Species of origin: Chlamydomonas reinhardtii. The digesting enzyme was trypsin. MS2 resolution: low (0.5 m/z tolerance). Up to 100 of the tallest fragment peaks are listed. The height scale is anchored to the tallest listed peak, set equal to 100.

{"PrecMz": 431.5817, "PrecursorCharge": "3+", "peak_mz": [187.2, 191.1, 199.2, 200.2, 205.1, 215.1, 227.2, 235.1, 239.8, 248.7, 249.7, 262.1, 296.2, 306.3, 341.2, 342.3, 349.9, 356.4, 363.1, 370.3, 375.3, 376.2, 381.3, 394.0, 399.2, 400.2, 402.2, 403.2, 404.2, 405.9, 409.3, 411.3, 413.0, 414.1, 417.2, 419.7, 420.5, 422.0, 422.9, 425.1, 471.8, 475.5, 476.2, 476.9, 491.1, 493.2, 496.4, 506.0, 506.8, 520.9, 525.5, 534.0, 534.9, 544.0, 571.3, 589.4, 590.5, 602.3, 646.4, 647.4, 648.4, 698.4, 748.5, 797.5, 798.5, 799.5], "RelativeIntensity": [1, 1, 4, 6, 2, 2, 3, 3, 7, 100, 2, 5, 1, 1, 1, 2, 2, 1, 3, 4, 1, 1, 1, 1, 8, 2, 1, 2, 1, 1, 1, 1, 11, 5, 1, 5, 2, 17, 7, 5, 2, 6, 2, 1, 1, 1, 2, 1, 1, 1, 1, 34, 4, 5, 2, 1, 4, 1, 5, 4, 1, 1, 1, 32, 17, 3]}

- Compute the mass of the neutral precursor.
  1291.723 Da, calculated as (m/z − 1.00728) × 3.

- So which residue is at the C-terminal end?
  R, arginine.

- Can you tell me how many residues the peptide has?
  11 residues.

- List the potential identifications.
    LLDIVKDPHSR (secure, 99%)

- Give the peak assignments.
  {"248.7": "y4^2", "534.0": "y9^2", "797.5": "b7", "798.5": "b7+i", "399.2": "y3", "200.2": "y3^2", "262.1": "y2", "419.7": "y7^2", "370.3": "y6^2", "590.5": "y10^2", "199.2": "a2", "227.2": "b2", "400.2": "y3+i", "476.2": "y8^2"}

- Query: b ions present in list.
  b2 and b7.